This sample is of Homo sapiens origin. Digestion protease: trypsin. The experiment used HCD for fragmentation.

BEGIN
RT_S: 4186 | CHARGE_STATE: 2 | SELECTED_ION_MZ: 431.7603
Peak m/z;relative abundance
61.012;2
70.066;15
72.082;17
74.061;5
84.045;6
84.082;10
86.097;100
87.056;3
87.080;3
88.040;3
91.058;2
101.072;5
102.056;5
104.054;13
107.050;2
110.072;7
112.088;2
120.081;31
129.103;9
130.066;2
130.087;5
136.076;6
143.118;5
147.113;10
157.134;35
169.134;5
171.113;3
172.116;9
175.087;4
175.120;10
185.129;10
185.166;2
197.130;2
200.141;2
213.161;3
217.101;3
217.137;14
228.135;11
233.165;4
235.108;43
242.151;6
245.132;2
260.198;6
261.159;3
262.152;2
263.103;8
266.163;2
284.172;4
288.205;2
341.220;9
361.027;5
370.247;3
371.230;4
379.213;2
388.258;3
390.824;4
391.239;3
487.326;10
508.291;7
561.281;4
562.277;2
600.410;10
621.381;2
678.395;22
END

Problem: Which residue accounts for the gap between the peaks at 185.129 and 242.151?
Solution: Peak-to-peak difference 57.022; matches glycine (G), residue mass 57.021.

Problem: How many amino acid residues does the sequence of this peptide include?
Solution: 8 amino acid residues.

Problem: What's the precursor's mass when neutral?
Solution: Mass (neutral) 861.506 Da, computed as (m/z − 1.00728) × 2.

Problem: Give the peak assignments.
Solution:
- 72.082: Imm-V
- 86.097: Imm-L/I
- 112.088: Imm-R-NH3
- 120.081: Imm-F
- 143.118: int(LG-CO)
- 157.134: a2
- 171.113: int(LG)
- 175.120: y1
- 185.129: b2
- 235.108: int(SF)
- 242.151: b3
- 371.230: int(LGLS)
- 508.291: y4
- 678.395: y6

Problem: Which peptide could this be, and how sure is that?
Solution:
1) ALGLSFVR [fairly confident, 90%]

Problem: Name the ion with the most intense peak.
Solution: The signal at m/z 86.097 corresponds to Imm-L/I, namely the immonium ion of leucine or isoleucine.